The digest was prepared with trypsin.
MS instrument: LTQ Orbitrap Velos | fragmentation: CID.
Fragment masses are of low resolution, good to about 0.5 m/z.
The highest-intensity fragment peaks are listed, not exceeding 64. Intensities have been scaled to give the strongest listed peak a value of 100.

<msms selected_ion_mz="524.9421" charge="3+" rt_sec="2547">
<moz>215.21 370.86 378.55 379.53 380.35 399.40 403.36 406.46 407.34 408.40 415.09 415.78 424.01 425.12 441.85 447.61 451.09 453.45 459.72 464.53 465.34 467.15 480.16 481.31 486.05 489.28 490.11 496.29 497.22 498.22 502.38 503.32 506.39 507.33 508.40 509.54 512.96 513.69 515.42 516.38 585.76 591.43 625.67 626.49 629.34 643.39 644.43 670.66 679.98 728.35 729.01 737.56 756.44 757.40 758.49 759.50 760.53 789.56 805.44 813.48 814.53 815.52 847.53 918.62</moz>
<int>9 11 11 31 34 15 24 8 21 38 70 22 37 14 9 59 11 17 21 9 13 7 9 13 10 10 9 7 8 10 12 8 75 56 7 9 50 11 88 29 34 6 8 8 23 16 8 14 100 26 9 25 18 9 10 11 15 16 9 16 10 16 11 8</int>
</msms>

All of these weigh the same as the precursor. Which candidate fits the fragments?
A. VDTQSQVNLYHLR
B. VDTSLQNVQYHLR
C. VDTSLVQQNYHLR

B, VDTSLQNVQYHLR. Matched b and y fragment ions: 9 for A, 14 for B and 11 for C.

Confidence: secure, 99%
Peak assignments: 679.98: y11++; 408.40: y6++; 585.76: y9++; 379.53: b7++; 737.56: y12++; 403.36: b4+; 629.34: y10++; 407.34: y3-H2O+; 815.52: y6+; 643.39: b11++; 465.34: y7++; 758.49: b7+; 215.21: b2+